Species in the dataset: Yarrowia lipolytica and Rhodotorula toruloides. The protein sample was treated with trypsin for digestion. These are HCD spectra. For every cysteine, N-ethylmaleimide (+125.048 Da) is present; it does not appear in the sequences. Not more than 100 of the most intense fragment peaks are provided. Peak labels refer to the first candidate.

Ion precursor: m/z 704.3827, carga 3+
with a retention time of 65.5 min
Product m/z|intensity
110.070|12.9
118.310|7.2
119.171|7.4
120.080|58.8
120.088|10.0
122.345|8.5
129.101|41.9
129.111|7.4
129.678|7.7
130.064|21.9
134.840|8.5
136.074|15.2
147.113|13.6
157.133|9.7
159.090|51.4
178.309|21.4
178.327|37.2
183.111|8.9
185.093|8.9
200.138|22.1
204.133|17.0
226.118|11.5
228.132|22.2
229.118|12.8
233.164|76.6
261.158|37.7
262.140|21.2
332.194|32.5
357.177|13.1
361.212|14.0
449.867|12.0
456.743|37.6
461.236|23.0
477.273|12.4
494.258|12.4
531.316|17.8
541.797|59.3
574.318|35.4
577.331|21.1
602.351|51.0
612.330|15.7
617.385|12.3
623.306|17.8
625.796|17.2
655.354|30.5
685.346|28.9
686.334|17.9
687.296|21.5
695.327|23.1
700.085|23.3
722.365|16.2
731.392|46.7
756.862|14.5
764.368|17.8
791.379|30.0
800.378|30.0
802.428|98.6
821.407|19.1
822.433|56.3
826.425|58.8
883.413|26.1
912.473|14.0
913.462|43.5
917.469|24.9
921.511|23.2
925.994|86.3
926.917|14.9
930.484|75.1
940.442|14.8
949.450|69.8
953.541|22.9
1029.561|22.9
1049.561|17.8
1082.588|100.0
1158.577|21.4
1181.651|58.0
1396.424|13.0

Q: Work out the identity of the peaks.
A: y1 147.113, y2 204.133, y4 461.236, y5 574.318, y7 802.428, y8 930.484, y9 1029.561, y10 1158.577, y15²⁺ 826.425, y17²⁺ 925.994, b2 261.158, b3 332.194, b9 953.541, b9²⁺ 477.273, b10 1082.588, b10²⁺ 541.797, b11 1181.651, b12²⁺ 655.354, y1-H2O 129.101, y6-H2O 685.346, y6-NH3 686.334, y8-H2O 912.473, y8-NH3 913.462, y8-H2O²⁺ 456.743, y17-NH3²⁺ 917.469, a2 233.164, int. AK 200.138, int. VQ 228.132, int. EV 229.118, int. EVQ 357.177, int. PPIGE 494.258, Imm-F 120.080

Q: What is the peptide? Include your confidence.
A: FLAKPPIGEEVQVEIEQGK (99%)

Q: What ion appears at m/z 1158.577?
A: m/z 1158.577: y10, the last 10 residues (EVQVEIEQGK), charge 1+.

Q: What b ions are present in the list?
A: b2, b3, b9, b10, b11 and b12.